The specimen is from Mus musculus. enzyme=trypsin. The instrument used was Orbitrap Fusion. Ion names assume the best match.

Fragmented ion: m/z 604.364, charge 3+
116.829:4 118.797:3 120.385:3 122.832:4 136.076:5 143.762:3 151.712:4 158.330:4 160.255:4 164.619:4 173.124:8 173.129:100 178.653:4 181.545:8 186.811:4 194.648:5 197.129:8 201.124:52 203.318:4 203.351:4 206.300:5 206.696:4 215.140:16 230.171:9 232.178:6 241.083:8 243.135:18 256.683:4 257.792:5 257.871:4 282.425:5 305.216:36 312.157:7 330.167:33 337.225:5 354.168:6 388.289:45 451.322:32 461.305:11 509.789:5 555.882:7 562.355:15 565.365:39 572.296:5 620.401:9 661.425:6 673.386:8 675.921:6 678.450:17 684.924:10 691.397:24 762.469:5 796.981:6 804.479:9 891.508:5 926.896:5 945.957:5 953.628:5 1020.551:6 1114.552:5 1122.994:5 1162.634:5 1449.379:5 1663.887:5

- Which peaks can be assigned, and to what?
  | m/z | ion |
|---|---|
| 173.129 | a2 |
| 201.124 | b2 |
| 215.140 | int LE-CO |
| 243.135 | int LE |
| 305.216 | cleaved tag |
| 312.157 | b3-H2O |
| 330.167 | b3 |
| 451.322 | y1 |
| 555.882 | y4^2 |
| 562.355 | int EK[TMTpro] |
| 565.365 | y2 |
| 572.296 | b5 |
| 620.401 | y5^2 |
| 661.425 | y3-NH3 |
| 673.386 | int EEK[TMTpro]-H2O |
| 675.921 | y6-H2O^2 |
| 678.450 | y3 |
| 684.924 | y6^2 |
| 691.397 | int EEK[TMTpro] |
| 796.981 | y8-H2O^2 |
| 804.479 | int IEEK[TMTpro] |

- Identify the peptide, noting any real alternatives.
  SLEIEEK[TMTpro]INK[TMTpro] (secure, 99%)

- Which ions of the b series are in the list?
  b2, b3 and b5.

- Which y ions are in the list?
  y1, y2, y3, y4, y5 and y6.

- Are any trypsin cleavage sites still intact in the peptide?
  Yes, 1: after K7.

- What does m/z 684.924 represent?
  The signal at m/z 684.924 is annotated y6^2: the last 6 residues (EEKINK), charge 2+.